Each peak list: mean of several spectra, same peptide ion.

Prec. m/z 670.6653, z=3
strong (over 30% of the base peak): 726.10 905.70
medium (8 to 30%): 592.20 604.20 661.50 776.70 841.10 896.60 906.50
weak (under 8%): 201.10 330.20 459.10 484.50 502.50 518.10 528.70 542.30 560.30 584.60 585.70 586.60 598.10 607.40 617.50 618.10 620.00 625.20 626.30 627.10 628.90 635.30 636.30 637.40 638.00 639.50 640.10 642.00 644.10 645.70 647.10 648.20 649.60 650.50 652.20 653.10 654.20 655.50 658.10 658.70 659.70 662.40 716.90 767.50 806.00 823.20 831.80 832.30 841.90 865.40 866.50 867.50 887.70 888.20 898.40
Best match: SIEETPDAYTHTYTILR, 90%
Calculated mass: 2008.9742 Da
Matched intensity: 53%
Protein: SAGA complex/transcription factor TFIID complex subunit Taf5 (taf5, O13282)
Position in protein: 49-65
Species: Schizosaccharomyces pombe
Residues whose order the peaks leave open: S1-I2, P6-D7, A8-R17
Peak assignments: 905.70 [y15++]; 726.10 [y12++]; 896.60 [y15-H2O++]; 841.10 [y14++]; 776.70 [y13++]; 604.20 [y15+++]; 560.30 [b5]; 620.00 [y10++]; 542.30 [b5-H2O]

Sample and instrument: Sample source (organism): Schizosaccharomyces pombe. Spectra were acquired by CID fragmentation. Expect fragment mass errors of up to 0.5 m/z.